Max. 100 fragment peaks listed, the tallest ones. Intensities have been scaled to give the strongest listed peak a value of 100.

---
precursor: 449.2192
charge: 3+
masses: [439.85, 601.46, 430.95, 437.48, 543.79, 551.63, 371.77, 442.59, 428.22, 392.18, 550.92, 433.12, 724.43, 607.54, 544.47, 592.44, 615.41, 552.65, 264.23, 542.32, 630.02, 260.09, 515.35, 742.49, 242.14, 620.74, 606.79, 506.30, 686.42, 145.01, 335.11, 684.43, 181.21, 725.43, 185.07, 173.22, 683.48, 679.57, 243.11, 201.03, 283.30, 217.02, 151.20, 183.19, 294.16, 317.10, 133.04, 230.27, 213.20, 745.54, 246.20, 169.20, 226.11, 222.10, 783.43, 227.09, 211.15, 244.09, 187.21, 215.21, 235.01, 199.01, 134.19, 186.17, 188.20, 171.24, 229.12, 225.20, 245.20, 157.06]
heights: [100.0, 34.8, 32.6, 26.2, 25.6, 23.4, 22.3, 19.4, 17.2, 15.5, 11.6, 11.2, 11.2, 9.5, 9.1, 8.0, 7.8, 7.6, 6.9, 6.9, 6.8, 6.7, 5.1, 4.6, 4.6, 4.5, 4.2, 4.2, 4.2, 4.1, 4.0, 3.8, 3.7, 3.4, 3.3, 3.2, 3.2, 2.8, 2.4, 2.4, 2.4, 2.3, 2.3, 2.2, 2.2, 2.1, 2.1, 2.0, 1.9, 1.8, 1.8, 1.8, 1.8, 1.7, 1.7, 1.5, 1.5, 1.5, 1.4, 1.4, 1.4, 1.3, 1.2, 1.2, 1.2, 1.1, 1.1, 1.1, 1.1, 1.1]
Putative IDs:
* SGDGEGTPVEHVR(+6.02), 99%
Modified residues: a heavy SILAC label on R13; Error: -0.6 ppm; Bond coverage: 6 of 12; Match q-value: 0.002; Organism: Homo sapiens; Precursor neutral mass: 1344.636 Da
Peak annotations:
- b2, 145.01
- y1, 181.21
- b3, 260.09
- b4, 317.10
- y6 2+, 371.77
- b5-H2O, 428.22
- y9 2+, 515.35
- y10 2+, 543.79
- y11-H2O 2+, 592.44
- y11 2+, 601.46
- y12 2+, 630.02
- y6-H2O, 724.43
- y6-H2O iso1, 725.43
- y6, 742.49

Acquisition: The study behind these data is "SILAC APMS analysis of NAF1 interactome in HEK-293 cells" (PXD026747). Organism: Homo sapiens. Sample details: strain: Flp-In T-REx 293; material: cells; time: 3 h induction. Protease for the digest: trypsin. Acquired on LTQ Orbitrap Elite. Fragment m/z values are accurate only to about 0.5.